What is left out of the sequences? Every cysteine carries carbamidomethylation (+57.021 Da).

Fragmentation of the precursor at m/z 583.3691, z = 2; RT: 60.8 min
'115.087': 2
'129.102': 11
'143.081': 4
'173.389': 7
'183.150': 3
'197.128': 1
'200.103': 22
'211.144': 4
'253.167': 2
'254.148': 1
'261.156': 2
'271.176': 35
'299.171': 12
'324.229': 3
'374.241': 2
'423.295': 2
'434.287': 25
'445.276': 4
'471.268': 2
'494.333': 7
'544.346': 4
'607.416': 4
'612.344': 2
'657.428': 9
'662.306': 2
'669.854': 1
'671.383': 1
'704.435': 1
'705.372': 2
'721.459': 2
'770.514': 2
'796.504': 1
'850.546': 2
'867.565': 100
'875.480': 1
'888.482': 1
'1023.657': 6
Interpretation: AAGVPIIVALNK
Confidence: near certain
Alternative assignments: none
PTMs: none
Molecular formula: C54H96N14O14
Explained intensity: 92%
Bonds covered: 9 of 11
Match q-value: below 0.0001
Taxon: Ferrimicrobium acidiphilum
Observed mass: 1164.724 Da
Explained peaks:
'115.087': 2 a2
'129.102': 11 y1-H2O
'143.081': 4 b2
'173.389': 7 n/a
'183.150': 3 internal PI-CO
'197.128': 1 internal VP
'200.103': 22 b3
'211.144': 4 internal PI
'253.167': 2 n/a
'254.148': 1 internal GVP
'261.156': 2 y2
'271.176': 35 a4
'299.171': 12 b4
'324.229': 3 internal PII
'374.241': 2 y3
'423.295': 2 internal VPII
'434.287': 25 y8^2+
'445.276': 4 y4
'471.268': 2 n/a
'494.333': 7 internal PIIVA
'544.346': 4 y5
'607.416': 4 internal PIIVAL
'612.344': 2 n/a
'657.428': 9 y6
'662.306': 2 n/a
'669.854': 1 n/a
'671.383': 1 n/a
'704.435': 1 n/a
'705.372': 2 n/a
'721.459': 2 b8
'770.514': 2 y7
'796.504': 1 n/a
'850.546': 2 y8-NH3
'867.565': 100 y8
'875.480': 1 n/a
'888.482': 1 n/a
'1023.657': 6 y10

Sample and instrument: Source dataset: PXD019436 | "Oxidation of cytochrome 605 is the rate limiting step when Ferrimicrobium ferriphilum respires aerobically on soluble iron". The sample was obtained from Ferrimicrobium acidiphilum DSM 19497. The sample: run type: fraction series; strain: DSM 19497; material: cells; fraction: basic reverse phase fraction 01. Proteolysis was carried out with trypsin. Instrument: Orbitrap Fusion; fragmentation: HCD.